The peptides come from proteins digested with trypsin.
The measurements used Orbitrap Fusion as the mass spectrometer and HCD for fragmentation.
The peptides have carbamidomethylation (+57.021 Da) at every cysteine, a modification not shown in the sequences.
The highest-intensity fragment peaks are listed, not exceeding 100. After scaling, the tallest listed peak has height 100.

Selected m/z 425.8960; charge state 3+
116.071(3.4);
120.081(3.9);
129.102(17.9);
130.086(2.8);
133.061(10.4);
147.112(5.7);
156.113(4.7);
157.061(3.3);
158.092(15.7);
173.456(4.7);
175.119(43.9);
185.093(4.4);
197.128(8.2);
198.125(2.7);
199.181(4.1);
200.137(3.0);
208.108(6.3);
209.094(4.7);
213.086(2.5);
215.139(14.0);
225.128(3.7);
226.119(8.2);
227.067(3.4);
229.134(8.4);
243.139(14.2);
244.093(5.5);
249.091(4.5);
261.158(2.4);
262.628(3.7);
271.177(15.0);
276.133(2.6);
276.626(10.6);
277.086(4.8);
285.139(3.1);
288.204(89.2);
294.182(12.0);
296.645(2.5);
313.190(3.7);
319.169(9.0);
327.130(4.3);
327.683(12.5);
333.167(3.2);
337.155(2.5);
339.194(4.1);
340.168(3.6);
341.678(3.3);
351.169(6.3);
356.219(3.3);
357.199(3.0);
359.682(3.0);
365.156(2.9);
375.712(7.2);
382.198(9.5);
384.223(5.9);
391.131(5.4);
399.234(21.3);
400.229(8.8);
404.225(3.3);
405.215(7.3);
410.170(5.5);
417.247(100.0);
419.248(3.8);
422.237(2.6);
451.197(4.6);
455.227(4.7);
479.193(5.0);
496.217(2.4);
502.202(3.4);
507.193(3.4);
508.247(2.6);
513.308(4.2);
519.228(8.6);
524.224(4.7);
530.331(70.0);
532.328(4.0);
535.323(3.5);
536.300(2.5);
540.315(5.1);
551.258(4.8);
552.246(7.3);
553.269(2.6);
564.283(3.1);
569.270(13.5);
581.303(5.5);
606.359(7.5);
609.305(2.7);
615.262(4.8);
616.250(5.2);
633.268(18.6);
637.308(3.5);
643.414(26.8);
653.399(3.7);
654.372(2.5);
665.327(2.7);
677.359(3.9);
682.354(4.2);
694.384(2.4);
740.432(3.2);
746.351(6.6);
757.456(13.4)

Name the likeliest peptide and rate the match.
M(+15.99)ENKNLLEIR 0.99

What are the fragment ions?
y1-NH3 158.09
y1 175.12
b2-CH4SO 213.09
internal-EN 244.09
a2 249.09
y2-NH3 271.18
b2 277.09
y2 288.20
b3-CH4SO 327.13
internal-LLE 356.22
b3 391.13
y3-H2O 399.23
y3 417.25
b4-CH4SO 455.23
b4-NH3 502.20
y4-NH3 513.31
b4 519.23
y4 530.33
b5-CH4SO 569.27
b5-H2O 615.26
b5 633.27
y5 643.41
b6-CH4SO 682.35
y6-NH3 740.43
b6 746.35
y6 757.46

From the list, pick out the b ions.
b2, b3, b4, b5 and b6.

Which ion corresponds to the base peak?
The ion observed at m/z 417.247 is y3. It represents the last 3 residues (EIR), charge 1+.